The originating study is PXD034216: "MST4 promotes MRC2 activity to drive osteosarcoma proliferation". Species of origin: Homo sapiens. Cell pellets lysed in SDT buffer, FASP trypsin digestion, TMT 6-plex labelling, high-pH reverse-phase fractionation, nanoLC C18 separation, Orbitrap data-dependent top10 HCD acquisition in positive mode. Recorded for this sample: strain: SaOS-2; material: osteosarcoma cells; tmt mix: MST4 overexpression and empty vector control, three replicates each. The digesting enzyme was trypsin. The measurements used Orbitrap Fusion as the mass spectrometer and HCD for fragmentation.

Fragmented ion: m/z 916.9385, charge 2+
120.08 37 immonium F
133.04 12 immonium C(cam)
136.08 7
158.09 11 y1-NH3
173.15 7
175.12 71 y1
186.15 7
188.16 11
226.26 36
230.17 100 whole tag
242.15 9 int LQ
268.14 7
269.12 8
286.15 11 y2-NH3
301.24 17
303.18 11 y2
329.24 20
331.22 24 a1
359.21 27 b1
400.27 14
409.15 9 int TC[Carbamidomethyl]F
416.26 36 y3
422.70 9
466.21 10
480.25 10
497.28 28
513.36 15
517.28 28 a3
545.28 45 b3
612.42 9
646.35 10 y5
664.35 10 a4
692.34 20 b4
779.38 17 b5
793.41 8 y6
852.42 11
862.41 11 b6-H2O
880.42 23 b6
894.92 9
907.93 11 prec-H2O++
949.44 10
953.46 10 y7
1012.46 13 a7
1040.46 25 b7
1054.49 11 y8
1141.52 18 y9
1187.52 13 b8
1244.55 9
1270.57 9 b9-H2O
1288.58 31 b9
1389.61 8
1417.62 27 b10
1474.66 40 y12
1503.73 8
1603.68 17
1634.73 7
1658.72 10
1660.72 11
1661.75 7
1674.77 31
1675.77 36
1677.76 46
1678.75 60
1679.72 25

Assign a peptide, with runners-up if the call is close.
[TMT6plex]-EGEFSTC[Carbamidomethyl]FTELQR
Match probability: 99%
Other candidates: nothing close

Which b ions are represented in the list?
b1, b3, b4, b5, b6, b7, b8, b9 and b10.

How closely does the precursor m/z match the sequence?
Theory gives m/z 916.9380; the error is then +0.6 ppm.